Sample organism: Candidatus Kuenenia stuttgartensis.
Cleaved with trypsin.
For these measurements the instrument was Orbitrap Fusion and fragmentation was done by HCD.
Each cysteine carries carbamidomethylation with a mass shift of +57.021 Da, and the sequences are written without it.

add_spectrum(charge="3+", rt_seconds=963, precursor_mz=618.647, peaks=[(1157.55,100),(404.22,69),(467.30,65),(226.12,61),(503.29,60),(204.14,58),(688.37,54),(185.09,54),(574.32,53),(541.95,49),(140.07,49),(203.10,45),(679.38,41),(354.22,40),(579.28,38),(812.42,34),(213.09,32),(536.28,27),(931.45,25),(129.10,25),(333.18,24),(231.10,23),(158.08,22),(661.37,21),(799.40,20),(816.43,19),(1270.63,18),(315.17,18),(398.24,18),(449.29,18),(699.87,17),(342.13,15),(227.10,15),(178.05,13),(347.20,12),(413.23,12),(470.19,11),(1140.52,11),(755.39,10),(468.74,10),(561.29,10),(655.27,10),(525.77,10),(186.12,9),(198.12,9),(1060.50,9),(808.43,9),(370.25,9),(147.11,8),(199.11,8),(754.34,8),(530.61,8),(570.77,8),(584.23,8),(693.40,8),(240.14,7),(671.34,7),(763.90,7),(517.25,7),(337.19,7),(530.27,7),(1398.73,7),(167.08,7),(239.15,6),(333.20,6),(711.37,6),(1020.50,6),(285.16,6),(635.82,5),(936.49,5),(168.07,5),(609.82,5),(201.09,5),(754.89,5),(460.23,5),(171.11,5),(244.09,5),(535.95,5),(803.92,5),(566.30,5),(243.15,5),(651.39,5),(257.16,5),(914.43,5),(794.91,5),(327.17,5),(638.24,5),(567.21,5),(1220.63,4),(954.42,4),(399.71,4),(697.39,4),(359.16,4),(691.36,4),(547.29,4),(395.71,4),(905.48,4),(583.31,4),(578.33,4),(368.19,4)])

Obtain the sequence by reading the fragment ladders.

The neutral mass calculated from the precursor m/z 618.647 and charge 3+ is 1852.919 Da.

From a start of water plus a proton (19.018), the y ions read from the C-terminal end:
y1 147.11: +128.09 = K
y2 204.14: +57.03 = G
y3 333.18: +129.04 = E
y4 404.22: +71.04 = A
y5 503.29: +99.07 = V
y6 574.32: +71.03 = A
y7 688.37: +114.05 = N
y8 816.43: +128.06 = Q
y9 931.45: +115.02 = D
y10 1060.50: +129.05 = E
y11 1157.55: +97.05 = P
y12 1270.63: +113.08 = L/I
y13 1398.73: +128.10 = K
How far from the last y ion to MH+? 455.20 = residues not identified by this step

b series read N-terminus first; origin at a proton (1.007):
b2 231.10: +230.09 = a gap (could be E + T, or M + V, in either order)
b? 697.39: +466.29 = residues not identified by this step

b 231.10 plus y 1398.73 differs from the neutral mass plus two protons by 225.10 = a gap (could be P + Q, in either order)

These steps get as far as [230.09][225.10]KLPEDQNAVAEGK, leaving the gaps open. L stands for leucine or isoleucine, which have the same mass.

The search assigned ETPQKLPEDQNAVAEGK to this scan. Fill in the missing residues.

The gap of 230.09 is ET, calculated 230.090.
The gap of 225.10 is PQ, calculated 225.111.
Total: 1852.917 Da calculated, 1852.919 Da from the precursor.

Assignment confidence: almost certain
Explained peaks:
- 129.10: y1-H2O
- 147.11: y1
- 171.11: internal AV
- 186.12: y2-H2O
- 198.12: internal PQ-CO
- 199.11: internal TP
- 201.09: internal AE
- 203.10: a2
- 204.14: y2
- 213.09: b2-H2O
- 226.12: internal PQ
- 227.10: internal PE
- 231.10: b2
- 244.09: internal DQ
- 257.16: internal QK
- 285.16: internal NAV
- 315.17: y3-H2O
- 327.17: internal TPQ
- 333.18: y3
- 342.13: internal PED
- 354.22: internal PQK
- 370.25: internal QKL
- 399.71: y8-H2O(2+)
- 404.22: y4
- 467.30: internal PQKL
- 470.19: internal PEDQ
- 503.29: y5
- 541.95: y15(3+)
- 566.30: b5-H2O
- 570.77: y11-NH3(2+)
- 574.32: y6
- 579.28: y11(2+)
- 584.23: internal PEDQN
- 635.82: y12(2+)
- 655.27: internal PEDQNA
- 671.34: y7-NH3
- 679.38: b6-H2O
- 688.37: y7
- 691.36: y13-NH3(2+)
- 693.40: internal PQKLPE
- 697.39: b6
- 699.87: y13(2+)
- 754.89: y14-H2O(2+)
- 755.39: y14-NH3(2+)
- 763.90: y14(2+)
- 799.40: y8-NH3
- 803.92: y15-NH3(2+)
- 812.42: y15(2+)
- 816.43: y8
- 905.48: b8-H2O
- 914.43: y9-NH3
- 931.45: y9
- 1020.50: b9-H2O
- 1060.50: y10
- 1140.52: y11-NH3
- 1157.55: y11
- 1270.63: y12
- 1398.73: y13